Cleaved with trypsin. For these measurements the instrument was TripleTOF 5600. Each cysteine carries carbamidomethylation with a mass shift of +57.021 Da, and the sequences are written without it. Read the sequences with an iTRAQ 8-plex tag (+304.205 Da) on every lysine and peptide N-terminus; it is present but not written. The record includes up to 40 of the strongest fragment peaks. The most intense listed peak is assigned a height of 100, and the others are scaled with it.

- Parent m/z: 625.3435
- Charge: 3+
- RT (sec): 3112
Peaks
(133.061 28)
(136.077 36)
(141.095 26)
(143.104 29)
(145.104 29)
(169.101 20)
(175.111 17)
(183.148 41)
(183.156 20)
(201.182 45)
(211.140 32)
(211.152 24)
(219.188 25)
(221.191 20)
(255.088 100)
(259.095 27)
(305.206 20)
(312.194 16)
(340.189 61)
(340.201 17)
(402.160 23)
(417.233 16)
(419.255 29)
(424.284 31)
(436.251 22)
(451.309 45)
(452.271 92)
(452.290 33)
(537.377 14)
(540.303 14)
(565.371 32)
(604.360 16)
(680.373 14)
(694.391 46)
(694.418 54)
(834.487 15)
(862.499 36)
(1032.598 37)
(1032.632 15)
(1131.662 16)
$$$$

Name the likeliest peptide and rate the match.
FIEPAIGVPLEISAN [confident, 99%]

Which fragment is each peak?
133.061: y1+
340.189: int. IEP
424.284: a1+
452.290: b1+
537.377: a2+
540.303: int. PLEIS
565.371: b2+
694.418: b3+
862.499: b5+
1032.598: b7+
1131.662: b8+

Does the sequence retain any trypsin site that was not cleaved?
No site was missed.

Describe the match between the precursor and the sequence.
The expected m/z is 625.3574, making the error -22.2 ppm.

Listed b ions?
b1, b2, b3, b5, b7 and b8.

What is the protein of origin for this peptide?
Metallo-beta-lactamase domain-containing protein (Ahy_B05g076472, A0A444Z3C0), residues 377 to 391 (other genes whose proteins hold it: 1).